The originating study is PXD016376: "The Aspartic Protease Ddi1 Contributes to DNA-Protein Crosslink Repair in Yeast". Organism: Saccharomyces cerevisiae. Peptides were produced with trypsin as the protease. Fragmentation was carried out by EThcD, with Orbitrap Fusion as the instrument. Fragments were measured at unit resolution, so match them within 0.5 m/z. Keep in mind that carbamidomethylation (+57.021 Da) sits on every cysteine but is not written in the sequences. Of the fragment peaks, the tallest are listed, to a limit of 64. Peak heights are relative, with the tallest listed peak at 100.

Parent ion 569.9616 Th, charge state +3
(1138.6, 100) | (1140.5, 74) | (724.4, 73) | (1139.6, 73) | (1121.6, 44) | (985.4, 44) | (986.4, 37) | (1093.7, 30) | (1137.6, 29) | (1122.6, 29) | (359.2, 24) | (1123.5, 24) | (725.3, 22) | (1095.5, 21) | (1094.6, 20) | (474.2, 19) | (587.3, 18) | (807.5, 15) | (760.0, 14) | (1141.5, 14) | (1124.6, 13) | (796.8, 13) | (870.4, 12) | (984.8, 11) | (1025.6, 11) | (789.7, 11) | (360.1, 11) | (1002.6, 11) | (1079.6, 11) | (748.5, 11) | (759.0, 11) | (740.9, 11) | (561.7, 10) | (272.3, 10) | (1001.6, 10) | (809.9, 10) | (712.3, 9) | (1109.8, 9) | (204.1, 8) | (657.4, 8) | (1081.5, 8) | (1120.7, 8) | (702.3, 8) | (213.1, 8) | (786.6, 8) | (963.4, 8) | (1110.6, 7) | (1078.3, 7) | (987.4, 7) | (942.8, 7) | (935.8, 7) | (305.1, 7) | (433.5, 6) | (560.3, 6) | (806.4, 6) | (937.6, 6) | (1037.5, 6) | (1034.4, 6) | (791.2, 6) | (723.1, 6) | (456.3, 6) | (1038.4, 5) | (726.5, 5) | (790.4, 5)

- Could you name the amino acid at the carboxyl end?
  K, that is, lysine.

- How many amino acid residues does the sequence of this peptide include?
  Length: 15 residues.

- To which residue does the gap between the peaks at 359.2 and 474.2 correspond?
  Gap: 115.0 | Match: aspartate (D) | Residue mass: 115.0

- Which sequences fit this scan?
  VIEDLHDWINPATGK
Certainty: confident, 99%

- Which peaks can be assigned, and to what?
  204.1 [y2+ +GK]; 305.1 [y3+ +T]; 1001.6 [y9+]; 748.5 [y13++]; 870.4 [z8+]; 985.4 [z9+ +D]; 1122.6 [z10+ +H]; 1121.6 [b9+]; 359.2 [c3+ +VIE]; 474.2 [c4+ +D]; 724.4 [c6+ +LH]; 1025.6 [c8+ +DW]; 1138.6 [c9+ +I]; 456.3 [y5-NH3+]; 561.7 [z10++ or b9++]; 587.3 [y6+ or c5+]

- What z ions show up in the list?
  z8, z9 and z10.

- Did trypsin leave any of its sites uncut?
  Missed sites: 0.